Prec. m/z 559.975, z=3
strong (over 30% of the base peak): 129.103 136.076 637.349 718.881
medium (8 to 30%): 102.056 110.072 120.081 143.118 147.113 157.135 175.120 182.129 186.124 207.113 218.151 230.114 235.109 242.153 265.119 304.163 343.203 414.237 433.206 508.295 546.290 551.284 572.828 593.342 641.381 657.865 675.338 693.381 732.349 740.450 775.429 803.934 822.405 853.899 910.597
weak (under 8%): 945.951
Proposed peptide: AGLYEEITRVKGEGR
Reliability: 0.99
PTMs: none; Calculated mass: 1676.8846 Da; Backbone bonds with an ion: 6 of 14; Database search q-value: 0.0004; Source protein: inorganic diphosphatase (ppaC, Q72BJ9); Protein's organism: Nitratidesulfovibrio vulgaris; Observed mass: 1676.903 Da; Order taken from the database: E6-G14
Peak assignments:
* 175.12 = y1
* 572.83 = y10 2+
* 637.35 = y11 2+
* 718.88 = y12 2+
* 775.43 = y13 2+
* 803.93 = y14 2+
* 242.15 = b3
* 414.24 = int. VKGE
* 102.06 = imm. E
* 136.08 = imm. Y
Looks chimeric with: GKYAIENHFDKNFELEER (4+), giving b2 186.12, y2 304.16, y3 433.21, y4 546.29, y5 675.34, y6 822.41

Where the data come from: Organisms in this study: Nitratidesulfovibrio vulgaris str. Hildenborough and Methanococcus maripaludis S2. Sample conditions: material: whole cells; medium: CCMA medium, anaerobic, 37 °C; time: stationary phase. Cleaved with trypsin. The peptide ions were fragmented by HCD; the mass spectrometer was Orbitrap Exploris 480.